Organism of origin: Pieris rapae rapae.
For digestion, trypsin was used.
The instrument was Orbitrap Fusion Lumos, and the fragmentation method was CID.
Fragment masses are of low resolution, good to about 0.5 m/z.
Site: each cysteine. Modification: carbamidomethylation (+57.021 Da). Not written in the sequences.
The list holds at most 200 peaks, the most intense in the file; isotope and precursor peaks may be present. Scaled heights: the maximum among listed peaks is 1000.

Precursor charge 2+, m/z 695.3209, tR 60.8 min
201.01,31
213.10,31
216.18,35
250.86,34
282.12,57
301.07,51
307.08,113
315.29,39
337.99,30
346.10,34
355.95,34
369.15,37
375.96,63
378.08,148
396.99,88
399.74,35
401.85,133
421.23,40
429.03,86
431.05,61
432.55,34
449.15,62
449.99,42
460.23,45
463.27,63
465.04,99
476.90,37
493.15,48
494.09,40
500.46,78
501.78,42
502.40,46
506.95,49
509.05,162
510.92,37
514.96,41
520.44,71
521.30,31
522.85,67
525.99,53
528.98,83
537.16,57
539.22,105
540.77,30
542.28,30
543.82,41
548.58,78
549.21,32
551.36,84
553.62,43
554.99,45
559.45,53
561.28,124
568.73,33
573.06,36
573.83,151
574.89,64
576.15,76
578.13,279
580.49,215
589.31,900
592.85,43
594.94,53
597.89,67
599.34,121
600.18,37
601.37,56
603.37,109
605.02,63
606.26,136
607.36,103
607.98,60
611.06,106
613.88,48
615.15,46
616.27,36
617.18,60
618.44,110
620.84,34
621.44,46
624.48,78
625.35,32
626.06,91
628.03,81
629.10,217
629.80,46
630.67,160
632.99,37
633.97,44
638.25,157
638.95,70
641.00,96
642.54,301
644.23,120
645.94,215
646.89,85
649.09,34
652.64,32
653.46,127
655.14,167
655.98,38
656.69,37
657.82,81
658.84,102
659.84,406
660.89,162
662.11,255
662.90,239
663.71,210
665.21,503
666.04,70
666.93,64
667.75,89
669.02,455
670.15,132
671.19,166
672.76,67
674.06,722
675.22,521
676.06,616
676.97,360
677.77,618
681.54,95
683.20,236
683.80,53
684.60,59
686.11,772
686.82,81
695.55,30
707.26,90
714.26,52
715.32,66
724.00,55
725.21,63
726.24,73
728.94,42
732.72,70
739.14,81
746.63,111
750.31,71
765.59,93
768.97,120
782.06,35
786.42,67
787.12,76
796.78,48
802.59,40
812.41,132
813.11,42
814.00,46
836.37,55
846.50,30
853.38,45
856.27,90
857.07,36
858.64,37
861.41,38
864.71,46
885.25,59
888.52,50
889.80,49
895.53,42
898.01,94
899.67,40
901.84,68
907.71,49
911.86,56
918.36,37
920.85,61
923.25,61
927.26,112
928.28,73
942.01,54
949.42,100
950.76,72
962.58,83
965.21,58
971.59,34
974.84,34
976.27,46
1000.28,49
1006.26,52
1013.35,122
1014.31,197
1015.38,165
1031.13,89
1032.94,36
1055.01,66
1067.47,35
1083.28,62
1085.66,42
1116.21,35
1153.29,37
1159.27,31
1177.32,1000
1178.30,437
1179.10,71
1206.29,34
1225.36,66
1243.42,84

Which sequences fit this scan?
LVYSDFSEAACK [0.99]

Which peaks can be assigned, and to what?
b2	213.10
y2	307.08
y3	378.08
y4-H2O	431.05
y4	449.15
y5 or b5	578.13
y10++	589.31
y6	665.21
y6 isotope	666.04
parent-H2O++	686.11
b6-H2O	707.26
b6	725.21
b7 or y7	812.41
y8	927.26
y8 isotope	928.28
y9	1014.31
y10	1177.32
y10 isotope	1178.30
b11-H2O	1225.36
b11	1243.42

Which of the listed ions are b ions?
b2, b6 and b11.

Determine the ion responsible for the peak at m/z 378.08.
Ion: y3. m/z: 378.08. Corresponds to the last 3 residues (ACK), charge 1+.

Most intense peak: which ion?
Peak at m/z 1177.32, assigned y10: the last 10 residues (YSDFSEAACK), charge 1+.

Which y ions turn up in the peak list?
y2, y3, y4, y6, y8, y9 and y10.